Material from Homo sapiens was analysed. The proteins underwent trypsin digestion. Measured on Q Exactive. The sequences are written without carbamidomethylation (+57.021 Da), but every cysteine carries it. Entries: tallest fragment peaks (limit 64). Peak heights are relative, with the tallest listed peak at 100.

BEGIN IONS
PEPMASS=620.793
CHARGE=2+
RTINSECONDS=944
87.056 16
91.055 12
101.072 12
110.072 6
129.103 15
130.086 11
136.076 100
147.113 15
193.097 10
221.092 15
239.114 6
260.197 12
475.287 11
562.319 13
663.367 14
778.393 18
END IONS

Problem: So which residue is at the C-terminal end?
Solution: That is lysine (K).

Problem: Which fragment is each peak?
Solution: imm. N at 87.06, imm. Q at 101.07, y1-H2O at 129.10, y1-NH3 at 130.09, imm. Y at 136.08, y1 at 147.11, a2 at 193.10, b2 at 221.09, y2 at 260.20, y4 at 475.29, y5 at 562.32, y6 at 663.37, y7 at 778.39

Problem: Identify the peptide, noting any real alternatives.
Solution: YGNQDTSSQLK
Match confidence: 99%

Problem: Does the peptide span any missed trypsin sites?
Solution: The peptide contains none.

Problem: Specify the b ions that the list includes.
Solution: b2.

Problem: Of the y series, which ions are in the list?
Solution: y1, y2, y4, y5, y6 and y7.

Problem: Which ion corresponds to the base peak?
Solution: The ion observed at m/z 136.076 is imm. Y. It represents the immonium ion of tyrosine.